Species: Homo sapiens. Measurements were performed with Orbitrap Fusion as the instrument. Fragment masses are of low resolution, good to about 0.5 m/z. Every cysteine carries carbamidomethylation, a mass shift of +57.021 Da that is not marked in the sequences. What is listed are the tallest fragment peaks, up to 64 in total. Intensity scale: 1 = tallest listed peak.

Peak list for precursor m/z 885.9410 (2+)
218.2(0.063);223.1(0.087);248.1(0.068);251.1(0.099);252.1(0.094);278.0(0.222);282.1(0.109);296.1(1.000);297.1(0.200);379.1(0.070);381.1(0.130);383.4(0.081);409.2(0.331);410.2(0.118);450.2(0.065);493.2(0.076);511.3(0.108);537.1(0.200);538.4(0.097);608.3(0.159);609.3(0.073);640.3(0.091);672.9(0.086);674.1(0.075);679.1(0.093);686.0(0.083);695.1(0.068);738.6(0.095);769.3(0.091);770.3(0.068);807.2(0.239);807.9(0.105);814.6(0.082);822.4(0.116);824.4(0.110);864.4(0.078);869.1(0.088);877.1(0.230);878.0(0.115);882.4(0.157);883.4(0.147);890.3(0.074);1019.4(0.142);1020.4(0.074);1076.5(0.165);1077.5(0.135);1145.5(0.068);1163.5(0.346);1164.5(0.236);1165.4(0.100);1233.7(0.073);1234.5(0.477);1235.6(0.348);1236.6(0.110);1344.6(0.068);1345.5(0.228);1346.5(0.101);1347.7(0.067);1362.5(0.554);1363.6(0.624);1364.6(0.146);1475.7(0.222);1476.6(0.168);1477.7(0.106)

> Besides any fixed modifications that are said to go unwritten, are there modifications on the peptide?
Yes. The peptide carries the following: a heavy SILAC label on R16.

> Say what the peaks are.
282.1: y2
511.3: y4
640.3: y5
769.3: y6
882.4: y7
1019.4: y8
1076.5: y9
1163.5: y10
1234.5: y11
1362.5: y12
1475.7: y13
738.6: y13(2+)
296.1: b3
409.2: b4
537.1: b5
608.3: b6
493.2: y4-H2O
864.4: y7-H2O
1145.5: y10-H2O
1344.6: y12-H2O
1345.5: y12-NH3
278.0: b3-H2O
381.1: a4
877.1: parent-H2O(2+)
410.2: b4 M+1
609.3: b6 M+1
1020.4: y8 M+1
1077.5: y9 M+1
1164.5: y10 M+1
1235.6: y11 M+1
1346.5: y12-NH3 M+1
1476.6: y13 M+1

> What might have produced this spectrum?
1. SAHIQASGHLEEQTPR(+10.01) (confident)

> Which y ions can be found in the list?
y2, y4, y5, y6, y7, y8, y9, y10, y11, y12 and y13.

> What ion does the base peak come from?
Identity of m/z 296.1: b3 - the first 3 residues (SAH), charge 1+.

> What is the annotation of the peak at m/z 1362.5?
You are looking at y12 at m/z 1362.5, which corresponds to the last 12 residues (QASGHLEEQTPR), charge 1+.

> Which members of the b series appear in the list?
b3, b4, b5 and b6.